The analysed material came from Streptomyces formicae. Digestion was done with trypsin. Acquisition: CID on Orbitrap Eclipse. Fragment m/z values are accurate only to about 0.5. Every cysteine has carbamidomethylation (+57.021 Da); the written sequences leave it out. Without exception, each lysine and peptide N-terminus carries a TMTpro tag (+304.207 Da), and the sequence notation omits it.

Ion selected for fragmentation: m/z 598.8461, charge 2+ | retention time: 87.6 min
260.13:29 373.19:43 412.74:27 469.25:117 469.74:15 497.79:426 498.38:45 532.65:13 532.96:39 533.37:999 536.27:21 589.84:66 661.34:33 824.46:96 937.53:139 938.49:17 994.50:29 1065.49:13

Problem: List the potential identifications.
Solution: {"DLQYIGAL": "firm"}

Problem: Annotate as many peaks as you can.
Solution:
533.37: b(2)
937.53: b(5)
824.46: b(4)
589.84: parent-H2O++
373.19: y(4)
661.34: b(3)
260.13: y(3)
994.50: b(6)
536.27: y(5)
938.49: b(5) M+1
1065.49: b(7)

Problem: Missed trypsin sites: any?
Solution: No, none.

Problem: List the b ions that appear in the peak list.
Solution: b2, b3, b4, b5, b6 and b7.

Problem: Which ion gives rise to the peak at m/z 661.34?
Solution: The annotation at m/z 661.34 is b(3), which stands for the first 3 residues (DLQ), charge 1+.

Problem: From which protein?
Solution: phospholipase C (KY5_5660, A0A291QGJ5), residues 117 to 124.